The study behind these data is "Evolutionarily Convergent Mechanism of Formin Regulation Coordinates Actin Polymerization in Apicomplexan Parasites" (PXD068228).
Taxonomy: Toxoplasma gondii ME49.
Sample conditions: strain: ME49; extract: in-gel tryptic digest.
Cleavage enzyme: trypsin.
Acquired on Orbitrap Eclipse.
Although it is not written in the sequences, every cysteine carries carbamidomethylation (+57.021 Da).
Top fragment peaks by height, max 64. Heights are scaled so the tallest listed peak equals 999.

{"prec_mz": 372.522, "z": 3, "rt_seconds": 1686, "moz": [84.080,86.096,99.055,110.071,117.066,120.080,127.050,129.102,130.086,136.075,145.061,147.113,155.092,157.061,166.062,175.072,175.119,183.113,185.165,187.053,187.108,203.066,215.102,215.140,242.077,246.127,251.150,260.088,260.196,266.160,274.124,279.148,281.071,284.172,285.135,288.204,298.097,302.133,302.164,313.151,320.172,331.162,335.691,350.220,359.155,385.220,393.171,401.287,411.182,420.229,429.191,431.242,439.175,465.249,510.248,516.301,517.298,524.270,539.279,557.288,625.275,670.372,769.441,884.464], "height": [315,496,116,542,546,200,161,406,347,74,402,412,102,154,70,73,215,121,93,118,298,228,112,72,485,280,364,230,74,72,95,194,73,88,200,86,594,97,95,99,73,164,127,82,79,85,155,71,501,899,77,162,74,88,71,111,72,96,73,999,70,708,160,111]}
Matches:
* SGSDVLHCLK (almost certain)
PTMs: only the fixed ones
Molecular formula: C46H78N14O16S
Matched intensity: 78%
Bonds covered: 8 of 9
From protein: Rhoptry neck protein RON1 (RON1, A0A125YHF5)
Location: 327-336
Species: Toxoplasma gondii
Observed mass: 1114.544 Da
Residues the ladder does not order: S1-G2
Annotated peaks:
y4	557.288
y3	420.229
y5	670.372
int. HC	298.097
a2	117.066
immonium H	110.071
int. LHC	411.182
immonium L/I	86.096
int. GSD-18	242.077
y1	147.113
y1-18	129.102
b2	145.061
int. LH	251.150
y1-17	130.086
immonium K-17	84.080
int. DV-28	187.108
int. CL-28	246.127
int. GSD	260.088
int. SD	203.066
y4^2+	279.148
b2-18	127.050
y6	769.441
y5^2+	335.691
int. DV	215.102
y7	884.464
int. SDV	302.133
int. LHCL	524.270
int. CL	274.124
int. DVLH	465.249
y6^2+	385.220
int. VLH	350.220
int. GSDV	359.155
y2	260.196
y4-18	539.279
int. SD-28	175.072
int. VLHC	510.248